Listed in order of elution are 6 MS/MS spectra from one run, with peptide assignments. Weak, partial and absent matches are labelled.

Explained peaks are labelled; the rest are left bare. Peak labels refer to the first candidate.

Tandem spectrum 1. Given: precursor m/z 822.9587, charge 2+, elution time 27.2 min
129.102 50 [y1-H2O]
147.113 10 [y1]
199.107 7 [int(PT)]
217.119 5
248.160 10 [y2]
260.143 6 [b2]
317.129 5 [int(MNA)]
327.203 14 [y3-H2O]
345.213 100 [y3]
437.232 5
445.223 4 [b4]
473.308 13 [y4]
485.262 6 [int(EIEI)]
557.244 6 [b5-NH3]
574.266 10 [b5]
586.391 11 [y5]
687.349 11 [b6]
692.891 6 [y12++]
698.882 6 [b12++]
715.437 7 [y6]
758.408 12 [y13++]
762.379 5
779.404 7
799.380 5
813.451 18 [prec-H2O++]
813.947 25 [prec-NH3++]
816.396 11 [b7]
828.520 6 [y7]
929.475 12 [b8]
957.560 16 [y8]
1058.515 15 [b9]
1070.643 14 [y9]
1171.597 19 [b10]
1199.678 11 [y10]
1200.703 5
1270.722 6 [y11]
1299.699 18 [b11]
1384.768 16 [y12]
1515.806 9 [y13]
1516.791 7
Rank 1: KMNAEIEIELKPTK with an M+1 precursor
Estimated confidence: very strong
Theoretical neutral mass: 1642.8964 Da
Intensity explained: 93%

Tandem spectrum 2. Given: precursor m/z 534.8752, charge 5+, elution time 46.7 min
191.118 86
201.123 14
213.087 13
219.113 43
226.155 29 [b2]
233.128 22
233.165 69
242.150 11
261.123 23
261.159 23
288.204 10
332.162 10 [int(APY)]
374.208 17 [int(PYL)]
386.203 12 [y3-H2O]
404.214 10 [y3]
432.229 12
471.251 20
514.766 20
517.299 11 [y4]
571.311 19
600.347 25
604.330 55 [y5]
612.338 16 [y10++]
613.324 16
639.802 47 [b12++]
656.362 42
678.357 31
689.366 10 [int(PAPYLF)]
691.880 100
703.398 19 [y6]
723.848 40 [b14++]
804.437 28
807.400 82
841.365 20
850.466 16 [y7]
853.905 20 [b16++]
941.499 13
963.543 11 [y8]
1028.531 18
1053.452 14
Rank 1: PKPAKQEGDDPDPAPYLFVSLEQK with an M+1 precursor
Estimated confidence: strong
Theoretical neutral mass: 2668.3384 Da
Intensity explained: 29%

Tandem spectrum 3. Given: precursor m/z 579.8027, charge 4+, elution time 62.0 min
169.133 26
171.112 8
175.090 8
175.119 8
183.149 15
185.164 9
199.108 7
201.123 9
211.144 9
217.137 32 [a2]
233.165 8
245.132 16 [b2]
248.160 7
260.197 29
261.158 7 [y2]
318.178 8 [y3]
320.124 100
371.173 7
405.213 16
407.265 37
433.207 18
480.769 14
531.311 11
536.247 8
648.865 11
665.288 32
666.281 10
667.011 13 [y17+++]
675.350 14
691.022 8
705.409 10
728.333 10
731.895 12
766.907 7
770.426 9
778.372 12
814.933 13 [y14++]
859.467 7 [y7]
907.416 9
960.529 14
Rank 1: IMAPIC[+57.0215]PHVAEHVWELIGNK with an M+2 precursor
Estimated confidence: strong
Theoretical neutral mass: 2313.1762 Da
Intensity explained: 16%

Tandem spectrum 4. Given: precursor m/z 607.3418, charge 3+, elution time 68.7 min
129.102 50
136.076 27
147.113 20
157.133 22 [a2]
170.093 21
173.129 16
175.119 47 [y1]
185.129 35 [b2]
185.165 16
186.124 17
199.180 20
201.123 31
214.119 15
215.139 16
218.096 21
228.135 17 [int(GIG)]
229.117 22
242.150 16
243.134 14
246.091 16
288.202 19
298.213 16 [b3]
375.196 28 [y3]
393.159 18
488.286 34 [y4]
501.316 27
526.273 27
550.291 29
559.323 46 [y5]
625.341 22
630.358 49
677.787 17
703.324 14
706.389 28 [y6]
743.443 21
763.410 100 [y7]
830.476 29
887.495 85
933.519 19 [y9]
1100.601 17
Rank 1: IAIVTASTEGIGFAIAER with an M+1 precursor
Estimated confidence: strong
Theoretical neutral mass: 1817.9887 Da
Intensity explained: 35%

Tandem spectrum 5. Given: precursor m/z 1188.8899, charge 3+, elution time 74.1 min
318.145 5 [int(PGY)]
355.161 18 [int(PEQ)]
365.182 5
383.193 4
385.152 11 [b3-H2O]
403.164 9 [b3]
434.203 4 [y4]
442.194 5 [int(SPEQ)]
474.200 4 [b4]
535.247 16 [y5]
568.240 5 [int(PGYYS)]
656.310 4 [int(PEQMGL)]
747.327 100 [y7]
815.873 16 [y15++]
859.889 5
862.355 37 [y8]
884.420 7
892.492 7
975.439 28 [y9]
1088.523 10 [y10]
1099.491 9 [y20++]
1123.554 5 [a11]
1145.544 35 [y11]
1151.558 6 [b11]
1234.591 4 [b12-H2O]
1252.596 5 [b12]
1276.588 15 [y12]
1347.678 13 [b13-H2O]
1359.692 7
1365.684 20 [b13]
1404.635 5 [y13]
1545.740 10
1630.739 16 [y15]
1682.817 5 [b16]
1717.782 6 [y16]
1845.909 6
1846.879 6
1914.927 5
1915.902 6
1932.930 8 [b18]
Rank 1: EIC[+57.0215]APSSGVHITLPGYYSPEQMGLLDPDTSDGR with an M+2 precursor
Estimated confidence: very strong
Theoretical neutral mass: 3561.6392 Da
Intensity explained: 86%

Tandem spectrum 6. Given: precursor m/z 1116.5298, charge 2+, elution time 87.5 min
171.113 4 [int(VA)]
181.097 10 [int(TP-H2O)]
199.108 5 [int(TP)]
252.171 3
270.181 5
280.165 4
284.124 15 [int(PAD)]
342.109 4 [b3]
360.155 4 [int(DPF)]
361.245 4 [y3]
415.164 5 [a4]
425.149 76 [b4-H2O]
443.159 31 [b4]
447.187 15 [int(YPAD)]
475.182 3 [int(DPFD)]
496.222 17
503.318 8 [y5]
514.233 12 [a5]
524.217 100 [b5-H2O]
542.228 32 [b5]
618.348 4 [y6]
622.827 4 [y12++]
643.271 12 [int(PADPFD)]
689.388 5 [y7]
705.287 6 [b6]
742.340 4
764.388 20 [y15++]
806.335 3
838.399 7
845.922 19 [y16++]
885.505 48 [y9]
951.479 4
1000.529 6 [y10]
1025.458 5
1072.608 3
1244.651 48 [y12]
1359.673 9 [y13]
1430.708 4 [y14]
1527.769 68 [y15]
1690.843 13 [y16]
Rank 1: C[+39.9949]TPTVYPADPFDPVADAATLK
Estimated confidence: moderate

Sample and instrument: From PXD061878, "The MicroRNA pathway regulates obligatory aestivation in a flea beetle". Sample from Psylliodes chrysocephalus. Conditions of this sample: material: whole body, adult females (pool of 4). The proteins underwent trypsin digestion. Tandem mass spectra were obtained on Q Exactive by means of HCD fragmentation.